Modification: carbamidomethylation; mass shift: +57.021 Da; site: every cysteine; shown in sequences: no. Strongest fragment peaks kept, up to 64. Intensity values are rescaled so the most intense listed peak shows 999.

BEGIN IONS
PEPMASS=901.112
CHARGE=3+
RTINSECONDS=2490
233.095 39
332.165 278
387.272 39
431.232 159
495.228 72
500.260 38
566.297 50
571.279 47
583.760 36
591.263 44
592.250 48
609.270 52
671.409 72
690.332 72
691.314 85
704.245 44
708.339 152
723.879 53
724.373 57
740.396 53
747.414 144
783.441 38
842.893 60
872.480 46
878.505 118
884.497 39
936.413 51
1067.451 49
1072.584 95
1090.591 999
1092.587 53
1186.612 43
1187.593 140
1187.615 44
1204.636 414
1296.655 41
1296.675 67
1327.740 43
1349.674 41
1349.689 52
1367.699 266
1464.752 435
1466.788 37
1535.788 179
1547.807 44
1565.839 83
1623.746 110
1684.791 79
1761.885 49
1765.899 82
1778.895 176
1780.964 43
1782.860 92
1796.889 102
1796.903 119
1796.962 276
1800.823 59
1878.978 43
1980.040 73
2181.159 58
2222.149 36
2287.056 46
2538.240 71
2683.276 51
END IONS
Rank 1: YSNNNETIMVAPAGGFYSNPELGKK
Confidence: high
Competing matches: none in contention
Elemental formula: C119H181N31O39S; Intensity explained: 24%; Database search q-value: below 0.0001; Observed mass: 2700.314 Da; Stretches of unproven order: S2-E6, G14-Y17, S18-N19, P20-K25
Ions assigned:
671.409 y6
872.480 y8
1296.655 y12
1367.699 y13
1464.752 y14
1535.788 y15
1765.899 y17
1878.978 y18
1980.040 y19
2538.240 y24
936.413 b8
1067.451 b9
1349.689 y13-H2O
723.879 y14-H2O^2+
724.373 y14-NH3^2+
233.095 b2-H2O

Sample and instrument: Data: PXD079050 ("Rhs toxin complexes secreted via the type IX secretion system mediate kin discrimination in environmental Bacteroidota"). Sample species: Chryseobacterium nematophagum. Protease for the digest: trypsin. MS instrument: timsTOF HT.